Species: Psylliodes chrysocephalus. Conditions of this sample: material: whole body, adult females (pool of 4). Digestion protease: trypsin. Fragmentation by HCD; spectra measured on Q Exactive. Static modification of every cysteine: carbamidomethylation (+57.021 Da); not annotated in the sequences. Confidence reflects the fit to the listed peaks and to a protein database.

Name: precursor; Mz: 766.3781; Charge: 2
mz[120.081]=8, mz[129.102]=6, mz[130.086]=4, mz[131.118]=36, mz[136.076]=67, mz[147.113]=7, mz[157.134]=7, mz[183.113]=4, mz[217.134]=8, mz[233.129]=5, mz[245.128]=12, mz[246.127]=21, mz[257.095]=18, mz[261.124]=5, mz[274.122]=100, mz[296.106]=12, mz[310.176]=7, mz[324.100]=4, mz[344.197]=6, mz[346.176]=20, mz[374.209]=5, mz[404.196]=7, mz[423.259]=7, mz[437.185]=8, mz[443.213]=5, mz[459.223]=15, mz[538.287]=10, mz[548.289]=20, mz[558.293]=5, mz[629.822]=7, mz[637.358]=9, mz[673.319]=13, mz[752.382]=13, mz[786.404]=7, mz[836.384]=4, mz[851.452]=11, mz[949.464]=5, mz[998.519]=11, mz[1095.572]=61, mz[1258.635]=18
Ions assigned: 147.113 y1 +K, 310.176 y2 +Y, 423.259 y3 +L, 538.287 y4 +D, 637.358 y5 +V, 752.382 y6 +D, 851.452 y7 +V, 998.519 y8 +F, 1095.572 y9 +P, 548.289 y9++, 1258.635 y10 +Y, 629.822 y10++, 274.122 b2 +LC, 437.185 b3 +Y, 129.102 y1-H2O, 130.086 y1-NH3, 246.127 a2, 217.134 int. PF-CO, 233.129 int. YP-CO, 245.128 int. PF, 261.124 int. YP, 296.106 int. CY-CO, 324.100 int. CY, 344.197 int. PFV, 443.213 int. DVDL, 459.223 int. PFVD, 558.293 int. PFVDV, 673.319 int. PFVDVD, 120.081 F immonium, 136.076 Y immonium
Peptide call: LCYPFVDVDLYK
Reliability: confident, 99%
Mods: only the fixed ones
Calculated monoisotopic mass: 1530.7429 Da
Mass error: -0.8 ppm
Bond coverage: 10 of 11
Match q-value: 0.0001
Protein's organism: Psylliodes chrysocephalus
Neutral mass: 1530.742 Da
Order not shown by the fragments: L1-C2